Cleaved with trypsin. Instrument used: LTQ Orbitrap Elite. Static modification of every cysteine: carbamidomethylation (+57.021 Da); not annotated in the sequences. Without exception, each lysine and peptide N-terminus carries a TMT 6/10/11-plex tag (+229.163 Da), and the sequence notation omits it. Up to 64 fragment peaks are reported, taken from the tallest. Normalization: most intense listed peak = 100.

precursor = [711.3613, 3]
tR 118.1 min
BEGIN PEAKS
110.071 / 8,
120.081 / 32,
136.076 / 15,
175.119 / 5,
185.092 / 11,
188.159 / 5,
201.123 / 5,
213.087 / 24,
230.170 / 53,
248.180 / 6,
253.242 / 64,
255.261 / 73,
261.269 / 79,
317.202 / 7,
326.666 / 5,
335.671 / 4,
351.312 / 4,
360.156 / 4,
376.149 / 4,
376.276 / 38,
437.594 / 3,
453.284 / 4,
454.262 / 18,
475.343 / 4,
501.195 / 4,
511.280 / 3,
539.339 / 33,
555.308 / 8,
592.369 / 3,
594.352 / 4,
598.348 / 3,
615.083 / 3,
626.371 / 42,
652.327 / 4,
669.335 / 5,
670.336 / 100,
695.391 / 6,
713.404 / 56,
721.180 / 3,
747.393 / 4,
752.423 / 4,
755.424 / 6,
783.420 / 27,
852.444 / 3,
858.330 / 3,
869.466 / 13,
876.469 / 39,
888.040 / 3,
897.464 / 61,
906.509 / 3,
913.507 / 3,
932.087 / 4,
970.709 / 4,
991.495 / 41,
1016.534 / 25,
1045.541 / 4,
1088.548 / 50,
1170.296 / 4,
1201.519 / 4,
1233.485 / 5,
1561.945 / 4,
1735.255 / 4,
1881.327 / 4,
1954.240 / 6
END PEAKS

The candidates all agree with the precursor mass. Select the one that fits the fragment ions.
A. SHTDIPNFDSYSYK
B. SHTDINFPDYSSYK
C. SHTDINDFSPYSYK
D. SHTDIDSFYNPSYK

SHTDINFPDYSSYK, labeled B. b and y ions matched to peaks: 11 for A, 14 for B, 10 for C and 9 for D.

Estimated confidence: 99%
Fragment annotation: imm. H at 110.071; imm. F at 120.081; imm. Y at 136.076; internal PD-CO at 185.092; internal PD at 213.087; whole tag at 230.170; b1 at 317.202; b4-H2O(2+) at 326.666; b4(2+) at 335.671; internal FPD at 360.156; internal PDY at 376.149; y1 at 376.276; b2 at 454.262; internal YSSY at 501.195; y2 at 539.339; b3 at 555.308; y3 at 626.371; b4-H2O at 652.327; b4 at 670.336; y4-H2O at 695.391; y4 at 713.404; a5 at 755.424; b5 at 783.420; a6 at 869.466; y5 at 876.469; b6 at 897.464; y6 at 991.495; y7 at 1088.548